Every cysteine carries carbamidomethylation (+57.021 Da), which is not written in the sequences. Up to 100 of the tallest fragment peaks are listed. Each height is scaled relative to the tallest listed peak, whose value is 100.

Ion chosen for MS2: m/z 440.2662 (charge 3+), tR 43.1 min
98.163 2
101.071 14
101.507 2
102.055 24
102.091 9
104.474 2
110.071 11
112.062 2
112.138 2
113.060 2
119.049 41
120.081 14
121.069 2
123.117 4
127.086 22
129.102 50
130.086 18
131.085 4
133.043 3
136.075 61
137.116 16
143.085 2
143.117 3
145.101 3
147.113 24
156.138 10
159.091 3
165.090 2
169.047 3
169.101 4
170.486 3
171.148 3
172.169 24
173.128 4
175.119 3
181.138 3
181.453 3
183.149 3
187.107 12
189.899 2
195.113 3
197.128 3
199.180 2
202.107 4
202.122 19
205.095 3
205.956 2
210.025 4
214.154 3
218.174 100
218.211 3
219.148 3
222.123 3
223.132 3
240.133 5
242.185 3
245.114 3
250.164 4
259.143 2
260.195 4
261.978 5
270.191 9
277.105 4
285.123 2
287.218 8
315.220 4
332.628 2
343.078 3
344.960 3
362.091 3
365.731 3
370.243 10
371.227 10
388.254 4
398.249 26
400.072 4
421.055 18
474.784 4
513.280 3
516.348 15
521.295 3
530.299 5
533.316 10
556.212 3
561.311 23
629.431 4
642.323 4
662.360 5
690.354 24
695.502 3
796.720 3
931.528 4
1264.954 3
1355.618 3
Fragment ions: {"147.113": "y1 +K", "260.195": "y2 +I", "388.254": "y3 +Q", "516.348": "y4 +K", "629.431": "y5 +I", "315.220": "y5++", "270.191": "b2 +RI", "398.249": "b3 +Q", "561.311": "b4 +Y", "690.354": "b5 +E", "931.528": "b7 +IK", "530.299": "b8++ +Q", "129.102": "y1-H2O", "130.086": "y1-NH3", "242.185": "y2-H2O", "370.243": "y3-H2O", "371.227": "y3-NH3", "250.164": "y4-NH3++", "127.086": "b2-NH3++", "521.295": "b8-H2O++", "533.316": "a4", "662.360": "a5", "101.071": "Q immonium", "102.055": "E immonium", "136.075": "Y immonium"}
Candidate peptides:
  RIQYEIKQIK - 0.99
Monoisotopic mass: 1317.7769 Da; Precursor error: -0.1 ppm; Matched intensity: 46%; Backbone bonds with an ion: 8 of 9; From protein: Metalloproteinase inhibitor 2 (TIMP2, P16035); Observed mass: 1317.777 Da; Order not shown by the fragments: R1-I2

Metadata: Taxonomy: Homo sapiens. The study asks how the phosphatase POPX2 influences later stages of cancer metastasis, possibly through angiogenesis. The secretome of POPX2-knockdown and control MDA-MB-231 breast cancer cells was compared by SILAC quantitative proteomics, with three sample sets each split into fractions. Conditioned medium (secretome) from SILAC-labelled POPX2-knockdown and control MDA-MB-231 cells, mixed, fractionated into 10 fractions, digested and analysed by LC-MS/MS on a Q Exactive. The sample: strain: MDA-MB-231; material: conditioned medium (secretome); method: SILAC, Q Exactive. The protein sample was treated with trypsin for digestion. Fragmentation by HCD.